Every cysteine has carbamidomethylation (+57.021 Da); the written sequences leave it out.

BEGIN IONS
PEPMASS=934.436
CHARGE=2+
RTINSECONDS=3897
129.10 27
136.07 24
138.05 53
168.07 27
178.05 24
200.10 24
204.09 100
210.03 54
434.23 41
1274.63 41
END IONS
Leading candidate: QAYSGSTDTNNPVVEASK, 60%
Precursor neutral mass: 1866.857 Da
Peak identities:
| m/z | ion |
|---|---|
| 129.10 | y_1-H2O |
| 136.07 | immonium Y |
| 200.10 | b_2 |
| 434.23 | y_4 |
| 1274.63 | y_12 |

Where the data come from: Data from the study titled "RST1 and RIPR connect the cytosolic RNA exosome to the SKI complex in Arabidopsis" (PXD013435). This one is from Arabidopsis thaliana. Conditions of this sample: strain: Col-0; material: flower buds. The digestion used trypsin. Instrument of acquisition: Q Exactive.